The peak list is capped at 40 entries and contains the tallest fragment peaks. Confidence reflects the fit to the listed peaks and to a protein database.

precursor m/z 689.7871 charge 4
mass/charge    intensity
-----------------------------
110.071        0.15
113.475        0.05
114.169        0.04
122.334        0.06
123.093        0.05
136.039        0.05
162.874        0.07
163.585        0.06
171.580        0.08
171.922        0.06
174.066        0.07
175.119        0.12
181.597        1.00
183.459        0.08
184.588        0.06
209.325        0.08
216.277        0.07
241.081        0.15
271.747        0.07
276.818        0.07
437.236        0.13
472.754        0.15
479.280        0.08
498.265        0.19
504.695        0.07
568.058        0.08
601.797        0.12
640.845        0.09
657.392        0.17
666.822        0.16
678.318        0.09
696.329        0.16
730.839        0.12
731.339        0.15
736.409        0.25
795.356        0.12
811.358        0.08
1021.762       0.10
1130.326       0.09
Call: (tmtpro)-FFHHAEEEEEEEDES(ph)PPER [very strong]
Modified residues: a TMTpro tag on the N-terminus and phosphorylation on S15 | Molecular formula: C109[13C]7H164N27[15N]2O47P | Monoisotopic mass: 2755.1248 Da | Error: -2.0 ppm | Backbone bonds with an ion: 8 of 18 | Species: Mus musculus | Observed mass: 2755.119 Da | Order not shown by the fragments: F1-H3, E11-S15, P16-E18
Explained peaks:
mz,ion
175.119,y1
498.265,y4
736.409,b3
437.236,b4++
472.754,b5++
601.797,b7++
730.839,b9++
795.356,b10++
696.329,y6-H3PO4
811.358,y7-H3PO4
110.071,immonium H
731.339,b9++ isotope

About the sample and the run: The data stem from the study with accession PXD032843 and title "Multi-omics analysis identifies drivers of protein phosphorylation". The origin of the sample is Mus musculus. Protease for the digest: trypsin. Fragmentation: HCD.